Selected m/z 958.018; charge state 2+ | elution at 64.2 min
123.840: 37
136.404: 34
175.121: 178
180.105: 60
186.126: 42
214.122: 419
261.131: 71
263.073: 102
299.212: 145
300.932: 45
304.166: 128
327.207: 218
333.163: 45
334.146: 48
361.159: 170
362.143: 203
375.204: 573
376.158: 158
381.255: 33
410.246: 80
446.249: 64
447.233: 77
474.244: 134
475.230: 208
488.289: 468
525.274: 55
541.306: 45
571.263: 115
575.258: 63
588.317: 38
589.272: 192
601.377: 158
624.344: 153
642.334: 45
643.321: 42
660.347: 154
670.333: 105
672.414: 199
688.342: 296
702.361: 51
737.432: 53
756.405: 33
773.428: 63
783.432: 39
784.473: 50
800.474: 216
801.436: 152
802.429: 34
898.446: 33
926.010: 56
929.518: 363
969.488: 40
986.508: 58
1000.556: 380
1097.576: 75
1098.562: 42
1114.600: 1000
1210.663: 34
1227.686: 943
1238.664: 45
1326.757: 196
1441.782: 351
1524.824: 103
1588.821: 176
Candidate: GGVIM(+15.99)DVINAEQAIIAER [very strong]
Mods: oxidation on M5; Formula: C81H139N23O28S; Explained intensity: 89%; Cleavages seen: 15 of 17; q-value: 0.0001; Taxon: Brochothrix thermosphacta
Annotated peaks:
y1 175.12
a3 186.13
b3 214.12
int(IM(+15.99)) 261.13
int(M(+15.99)D) 263.07
a4 299.21
y2 304.17
b4 327.21
int(M(+15.99)DV) 362.14
y3 375.20
int(IM(+15.99)D) 376.16
b5-CH4SO 410.25
a5 446.25
b5 474.24
int(VIM(+15.99)D) 475.23
y4 488.29
b6-CH4SO 525.27
b6-H2O 571.26
b6 589.27
y5 601.38
b7-CH4SO 624.34
a7 660.35
b7-H2O 670.33
y6 672.41
b7 688.34
b8-CH4SO 737.43
a8 773.43
y7 800.47
b8 801.44
b9-NH3 898.45
p-CH4SO++ 926.01
y8 929.52
b10-NH3 969.49
b10 986.51
y9 1000.56
y10-NH3 1097.58
y10 1114.60
y11-NH3 1210.66
y11 1227.69
y12 1326.76
y13 1441.78
y14-CH4SO 1524.82
y14 1588.82

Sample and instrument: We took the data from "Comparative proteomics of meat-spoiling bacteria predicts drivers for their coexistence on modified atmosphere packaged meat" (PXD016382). Sample conditions: material: bacterial cells; medium: meat simulation medium; time: exponential growth phase. The protease here was trypsin. These are HCD spectra acquired on Q Exactive HF-X.